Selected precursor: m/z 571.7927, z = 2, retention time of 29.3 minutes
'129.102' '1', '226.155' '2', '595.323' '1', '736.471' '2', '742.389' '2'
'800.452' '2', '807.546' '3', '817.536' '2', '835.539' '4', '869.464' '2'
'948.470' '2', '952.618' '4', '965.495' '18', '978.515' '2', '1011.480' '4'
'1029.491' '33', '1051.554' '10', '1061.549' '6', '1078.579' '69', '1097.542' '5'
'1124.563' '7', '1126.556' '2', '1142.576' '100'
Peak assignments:
595.323 → y5+
742.389 → y6+
978.515 → y8-NH3+
1011.480 → b8+
1142.576 → precursor+
Candidate sequences: {"M[Oxidation]PRFYGSRL": 0.90}
PTMs: oxidation on M1
Theoretical neutral mass: 1141.5702 Da
Matched intensity: 39%
Cleavages seen: 3 of 8
Neutral mass: 1141.571 Da
Order not shown by the fragments: M1-R3, Y5-R8

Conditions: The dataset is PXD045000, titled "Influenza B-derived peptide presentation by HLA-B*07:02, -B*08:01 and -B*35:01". Source species: Homo sapiens. Recorded for this sample: strain: C1R.B*07:02; material: B-lymphoblastoid cells; genotype: transfected with HLA-B*07:02; treatment: uninfected; extract: HLA class I peptides immunopurified with W6/32 antibody; fraction: pool 8. The peptides under study were measured in the absence of a protease digestion step. These spectra were measured on Q Exactive.